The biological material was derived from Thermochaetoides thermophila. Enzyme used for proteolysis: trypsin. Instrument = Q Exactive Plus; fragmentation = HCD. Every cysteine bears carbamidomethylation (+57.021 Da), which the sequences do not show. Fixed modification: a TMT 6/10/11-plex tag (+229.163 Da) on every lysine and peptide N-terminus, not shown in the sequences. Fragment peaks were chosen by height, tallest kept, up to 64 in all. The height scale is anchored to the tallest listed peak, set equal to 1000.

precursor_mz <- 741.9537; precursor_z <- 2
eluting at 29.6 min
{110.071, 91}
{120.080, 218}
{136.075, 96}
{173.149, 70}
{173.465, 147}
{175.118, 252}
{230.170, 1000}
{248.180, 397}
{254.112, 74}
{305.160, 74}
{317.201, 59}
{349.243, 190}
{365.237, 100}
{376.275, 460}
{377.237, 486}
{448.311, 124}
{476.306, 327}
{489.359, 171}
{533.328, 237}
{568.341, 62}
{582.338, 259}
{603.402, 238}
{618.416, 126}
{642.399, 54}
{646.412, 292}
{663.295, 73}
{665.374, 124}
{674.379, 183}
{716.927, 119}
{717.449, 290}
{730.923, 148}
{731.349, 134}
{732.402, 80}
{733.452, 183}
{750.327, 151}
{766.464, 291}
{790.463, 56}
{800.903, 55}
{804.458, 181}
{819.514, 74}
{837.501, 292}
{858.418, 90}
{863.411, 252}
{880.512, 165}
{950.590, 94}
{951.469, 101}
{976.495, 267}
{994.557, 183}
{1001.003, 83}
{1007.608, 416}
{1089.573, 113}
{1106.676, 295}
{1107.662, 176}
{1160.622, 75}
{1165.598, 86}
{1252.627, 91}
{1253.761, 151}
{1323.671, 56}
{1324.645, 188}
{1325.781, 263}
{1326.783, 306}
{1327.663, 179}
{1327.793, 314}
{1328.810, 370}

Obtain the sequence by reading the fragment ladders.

Precursor m/z 741.9537, charge 2+, neutral mass 1481.893 Da.

y series read C-terminus first; origin at water plus a proton (19.018):
y1 376.275: +357.257 = K(+229.16)
y2 489.359: +113.084 = L/I
y3 603.402: +114.043 = N
y4 766.464: +163.062 = Y
y5 837.501: +71.037 = A
y6 950.590: +113.089 = L/I
y7 1007.608: +57.018 = G
y8 1106.676: +99.068 = V
Subtracting the last y ion from MH+: 376.22 = F with the terminal +229.16

For the b series, read from the N-terminus and start from a proton (1.007):
b1 377.237: +376.230 = F with the terminal +229.16
b2 476.306: +99.069 = V
b3 533.328: +57.022 = G
b4 646.412: +113.084 = L/I
b5 717.449: +71.037 = A
b6 880.512: +163.063 = Y
b7 994.557: +114.045 = N
From the end of the b ladder to the whole peptide (MH+, less water): 470.33 = perhaps K(+229.16) + L/I (order unknown)

With a calculated mass of 1481.901 Da, FVGLAYNLK is the matched peptide. The ladders do not distinguish L from I.

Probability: 99%
Fragment annotation: 376.275: y1 | 489.359: y2 | 603.402: y3 | 766.464: y4 | 837.501: y5 | 950.590: y6 | 1007.608: y7 | 1106.676: y8 | 377.237: b1 | 476.306: b2 | 533.328: b3 | 646.412: b4 | 717.449: b5 | 880.512: b6 | 994.557: b7 | 349.243: a1 | 448.311: a2 | 618.416: a4 | 120.080: imm. F | 136.075: imm. Y | 230.170: tag ion